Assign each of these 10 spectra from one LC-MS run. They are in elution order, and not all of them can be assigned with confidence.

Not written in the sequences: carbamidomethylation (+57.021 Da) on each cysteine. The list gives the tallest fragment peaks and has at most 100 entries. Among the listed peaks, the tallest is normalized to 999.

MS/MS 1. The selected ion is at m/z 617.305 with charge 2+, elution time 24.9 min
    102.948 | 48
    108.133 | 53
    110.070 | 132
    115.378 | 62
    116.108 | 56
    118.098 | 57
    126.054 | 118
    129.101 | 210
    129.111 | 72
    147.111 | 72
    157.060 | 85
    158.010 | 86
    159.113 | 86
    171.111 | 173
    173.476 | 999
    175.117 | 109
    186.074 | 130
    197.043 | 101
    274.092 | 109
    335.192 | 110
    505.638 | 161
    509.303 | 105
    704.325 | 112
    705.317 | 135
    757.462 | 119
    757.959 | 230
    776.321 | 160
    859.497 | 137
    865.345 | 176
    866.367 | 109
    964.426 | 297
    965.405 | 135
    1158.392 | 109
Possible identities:
1) VAVVCSSNQNR, probability 95%
Matched peaks:
ion	m/z
imm. R	129.11
b2+	171.11
y1+	175.12
y6+	705.32
y7+	865.35

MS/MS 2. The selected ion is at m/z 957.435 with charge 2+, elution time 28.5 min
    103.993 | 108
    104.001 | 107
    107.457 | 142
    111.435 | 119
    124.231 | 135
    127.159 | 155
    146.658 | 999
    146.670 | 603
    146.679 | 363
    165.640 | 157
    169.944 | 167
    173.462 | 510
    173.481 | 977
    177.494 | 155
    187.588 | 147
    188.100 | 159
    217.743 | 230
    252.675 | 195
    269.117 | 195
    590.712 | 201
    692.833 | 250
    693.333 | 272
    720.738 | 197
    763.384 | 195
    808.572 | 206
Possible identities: not identified

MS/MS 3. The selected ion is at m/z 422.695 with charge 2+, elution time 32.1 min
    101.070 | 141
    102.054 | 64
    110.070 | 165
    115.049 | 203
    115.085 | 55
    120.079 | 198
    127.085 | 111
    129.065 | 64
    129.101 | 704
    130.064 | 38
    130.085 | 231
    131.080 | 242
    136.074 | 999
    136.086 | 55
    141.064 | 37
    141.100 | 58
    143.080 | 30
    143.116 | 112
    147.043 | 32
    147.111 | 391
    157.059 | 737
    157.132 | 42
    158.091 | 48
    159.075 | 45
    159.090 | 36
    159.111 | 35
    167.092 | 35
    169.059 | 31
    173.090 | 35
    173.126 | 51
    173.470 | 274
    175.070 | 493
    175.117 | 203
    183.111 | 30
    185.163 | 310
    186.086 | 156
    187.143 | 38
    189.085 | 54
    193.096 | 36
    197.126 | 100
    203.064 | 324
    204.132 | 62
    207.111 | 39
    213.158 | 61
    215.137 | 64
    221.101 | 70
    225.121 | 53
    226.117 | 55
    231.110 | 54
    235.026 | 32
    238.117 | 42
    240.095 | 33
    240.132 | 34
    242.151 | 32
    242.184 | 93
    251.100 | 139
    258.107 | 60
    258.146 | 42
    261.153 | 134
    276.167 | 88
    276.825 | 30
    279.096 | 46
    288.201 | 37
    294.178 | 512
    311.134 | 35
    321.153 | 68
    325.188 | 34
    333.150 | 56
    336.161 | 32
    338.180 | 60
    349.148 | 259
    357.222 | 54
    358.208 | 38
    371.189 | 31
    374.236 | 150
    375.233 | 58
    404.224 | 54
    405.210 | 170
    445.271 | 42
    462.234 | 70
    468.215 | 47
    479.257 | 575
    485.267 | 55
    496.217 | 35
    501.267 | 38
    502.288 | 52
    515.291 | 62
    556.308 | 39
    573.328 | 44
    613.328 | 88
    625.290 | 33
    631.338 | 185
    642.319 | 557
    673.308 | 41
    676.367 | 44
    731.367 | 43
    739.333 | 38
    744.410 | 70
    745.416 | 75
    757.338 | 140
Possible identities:
1) SDYGQFK, probability 75%
Matched peaks:
ion	m/z
imm. Q	101.07
imm. F	120.08
y1-H2O+	129.10
y1-NH3+	130.09
imm. Y	136.07
y1+	147.11
a2+	175.07
b2+	203.06
y4++	240.13
y2-H2O+	276.17
y2+	294.18
internal GQF	333.15
internal YGQ	349.15
y3-H2O+	404.22
y3-NH3+	405.21
y4-NH3+	462.23
y4+	479.26
internal YGQF	496.22
y5-NH3+	625.29
y5+	642.32
y6-H2O+	739.33
y6+	757.34

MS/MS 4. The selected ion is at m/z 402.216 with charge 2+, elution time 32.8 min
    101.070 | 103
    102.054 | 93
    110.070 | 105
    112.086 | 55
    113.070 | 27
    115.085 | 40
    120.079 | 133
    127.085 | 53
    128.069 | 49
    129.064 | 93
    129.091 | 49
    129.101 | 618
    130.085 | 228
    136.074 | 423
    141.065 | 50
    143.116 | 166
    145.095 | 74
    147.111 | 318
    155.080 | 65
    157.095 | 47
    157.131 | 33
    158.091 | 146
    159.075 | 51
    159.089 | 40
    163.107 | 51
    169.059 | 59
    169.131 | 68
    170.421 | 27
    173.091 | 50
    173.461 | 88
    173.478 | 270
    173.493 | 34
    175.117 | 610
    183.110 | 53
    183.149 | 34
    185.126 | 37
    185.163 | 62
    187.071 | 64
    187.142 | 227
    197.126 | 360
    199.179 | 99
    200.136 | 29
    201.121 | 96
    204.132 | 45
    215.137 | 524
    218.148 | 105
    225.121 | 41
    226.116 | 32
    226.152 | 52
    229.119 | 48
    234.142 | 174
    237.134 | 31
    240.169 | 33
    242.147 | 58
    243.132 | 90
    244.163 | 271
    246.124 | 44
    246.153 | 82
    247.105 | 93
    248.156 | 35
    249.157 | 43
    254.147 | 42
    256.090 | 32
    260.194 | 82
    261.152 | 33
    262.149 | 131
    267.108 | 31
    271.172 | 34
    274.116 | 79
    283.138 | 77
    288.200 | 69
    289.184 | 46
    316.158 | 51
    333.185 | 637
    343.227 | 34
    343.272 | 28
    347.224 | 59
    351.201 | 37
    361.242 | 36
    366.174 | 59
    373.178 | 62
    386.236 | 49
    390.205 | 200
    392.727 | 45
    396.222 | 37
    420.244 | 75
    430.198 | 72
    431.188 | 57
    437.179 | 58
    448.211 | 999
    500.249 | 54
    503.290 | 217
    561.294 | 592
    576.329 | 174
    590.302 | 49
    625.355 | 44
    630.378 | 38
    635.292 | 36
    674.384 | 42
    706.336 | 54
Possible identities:
1) ELIDSAR, probability 95%
Matched peaks:
ion	m/z
a1+	102.05
imm. R-NH3	112.09
y1-NH3+	158.09
y1+	175.12
a2+	215.14
b2-H2O+	225.12
b2+	243.13
y2+	246.15
y3-NH3+	316.16
y3+	333.19
y4-H2O+	430.20
y4-NH3+	431.19
y4+	448.21
y5+	561.29

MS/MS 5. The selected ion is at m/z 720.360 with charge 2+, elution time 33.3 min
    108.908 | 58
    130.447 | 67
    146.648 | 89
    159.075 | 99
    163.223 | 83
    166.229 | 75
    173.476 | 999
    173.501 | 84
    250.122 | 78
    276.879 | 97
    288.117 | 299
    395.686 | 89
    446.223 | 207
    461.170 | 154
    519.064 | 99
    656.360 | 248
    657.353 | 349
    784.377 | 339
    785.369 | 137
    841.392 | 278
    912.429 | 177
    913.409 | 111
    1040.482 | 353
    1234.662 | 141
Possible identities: unidentified

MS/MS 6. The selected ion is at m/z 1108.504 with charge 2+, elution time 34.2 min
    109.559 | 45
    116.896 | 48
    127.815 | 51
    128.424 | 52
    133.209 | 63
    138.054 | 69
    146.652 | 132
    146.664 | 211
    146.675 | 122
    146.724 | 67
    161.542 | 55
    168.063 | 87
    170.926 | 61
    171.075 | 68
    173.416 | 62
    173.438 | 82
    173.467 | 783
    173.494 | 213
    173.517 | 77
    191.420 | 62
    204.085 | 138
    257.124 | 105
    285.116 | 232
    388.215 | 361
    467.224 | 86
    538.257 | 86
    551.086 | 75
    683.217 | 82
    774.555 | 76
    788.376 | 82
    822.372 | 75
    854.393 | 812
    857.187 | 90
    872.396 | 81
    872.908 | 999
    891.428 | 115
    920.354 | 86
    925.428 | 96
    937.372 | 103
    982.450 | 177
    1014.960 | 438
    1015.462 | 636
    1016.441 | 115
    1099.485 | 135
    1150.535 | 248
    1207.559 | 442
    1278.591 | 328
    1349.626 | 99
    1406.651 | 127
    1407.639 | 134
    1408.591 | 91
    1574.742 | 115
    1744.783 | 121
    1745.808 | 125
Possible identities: unassigned

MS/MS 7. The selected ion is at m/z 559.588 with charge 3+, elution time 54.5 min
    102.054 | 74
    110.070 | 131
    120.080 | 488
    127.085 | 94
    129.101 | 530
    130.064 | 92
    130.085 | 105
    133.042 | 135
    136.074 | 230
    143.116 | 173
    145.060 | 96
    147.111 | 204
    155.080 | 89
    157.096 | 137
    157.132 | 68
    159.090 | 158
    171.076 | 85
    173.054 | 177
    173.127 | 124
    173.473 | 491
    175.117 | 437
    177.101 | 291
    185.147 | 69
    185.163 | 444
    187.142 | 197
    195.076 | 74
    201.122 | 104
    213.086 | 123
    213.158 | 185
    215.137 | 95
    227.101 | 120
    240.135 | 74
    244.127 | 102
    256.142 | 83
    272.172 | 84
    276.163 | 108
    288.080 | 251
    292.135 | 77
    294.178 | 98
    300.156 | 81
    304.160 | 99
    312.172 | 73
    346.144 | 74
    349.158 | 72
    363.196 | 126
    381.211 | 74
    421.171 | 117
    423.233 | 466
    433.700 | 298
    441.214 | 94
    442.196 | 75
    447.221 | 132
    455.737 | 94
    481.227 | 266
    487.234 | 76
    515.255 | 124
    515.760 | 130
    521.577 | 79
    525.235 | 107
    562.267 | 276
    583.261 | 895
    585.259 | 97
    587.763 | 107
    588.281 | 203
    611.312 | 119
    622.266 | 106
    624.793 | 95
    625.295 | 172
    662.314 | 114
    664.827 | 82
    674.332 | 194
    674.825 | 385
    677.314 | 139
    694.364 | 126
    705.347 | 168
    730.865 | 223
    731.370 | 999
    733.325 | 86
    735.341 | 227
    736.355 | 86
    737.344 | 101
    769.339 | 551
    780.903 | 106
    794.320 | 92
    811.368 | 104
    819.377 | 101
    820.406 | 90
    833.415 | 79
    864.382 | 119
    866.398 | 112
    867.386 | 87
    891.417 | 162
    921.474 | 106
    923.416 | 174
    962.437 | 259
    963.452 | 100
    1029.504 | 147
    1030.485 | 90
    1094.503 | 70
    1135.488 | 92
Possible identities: no confident match

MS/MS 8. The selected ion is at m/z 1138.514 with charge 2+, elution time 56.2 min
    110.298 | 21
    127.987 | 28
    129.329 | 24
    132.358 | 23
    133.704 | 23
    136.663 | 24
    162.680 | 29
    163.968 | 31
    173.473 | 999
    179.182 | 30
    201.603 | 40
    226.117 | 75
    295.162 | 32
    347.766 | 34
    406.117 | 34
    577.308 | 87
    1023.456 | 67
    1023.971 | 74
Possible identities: none found

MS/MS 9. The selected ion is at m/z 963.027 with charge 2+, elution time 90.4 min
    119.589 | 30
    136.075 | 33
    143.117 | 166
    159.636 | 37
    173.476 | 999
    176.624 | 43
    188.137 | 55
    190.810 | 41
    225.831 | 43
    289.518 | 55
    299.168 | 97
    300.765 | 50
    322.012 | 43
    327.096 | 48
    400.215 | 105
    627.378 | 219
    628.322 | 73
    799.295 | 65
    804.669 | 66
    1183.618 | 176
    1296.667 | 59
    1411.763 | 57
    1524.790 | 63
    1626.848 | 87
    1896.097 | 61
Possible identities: unknown

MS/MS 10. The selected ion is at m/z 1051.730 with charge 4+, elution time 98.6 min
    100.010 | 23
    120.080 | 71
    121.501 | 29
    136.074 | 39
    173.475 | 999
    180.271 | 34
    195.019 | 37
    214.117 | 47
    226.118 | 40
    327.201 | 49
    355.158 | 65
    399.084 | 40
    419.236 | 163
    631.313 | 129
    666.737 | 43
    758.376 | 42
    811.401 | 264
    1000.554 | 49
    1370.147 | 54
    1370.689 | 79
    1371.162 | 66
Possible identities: unidentified

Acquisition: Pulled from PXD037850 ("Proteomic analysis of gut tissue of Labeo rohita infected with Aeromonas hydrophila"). The specimen is from Labeo rohita. SDS lysis, FASP trypsin digestion, C18 tip cleanup; 1 ug peptides on Easy-nLC 1200 with Orbitrap Fusion, 120 min gradient, DDA, label-free quantification. Sample details: material: intestine tissue; treatment: vehicle (PBS injection); time: 48 hours post infection. Protease used: trypsin. Spectra from Orbitrap Fusion, fragmentation method HCD.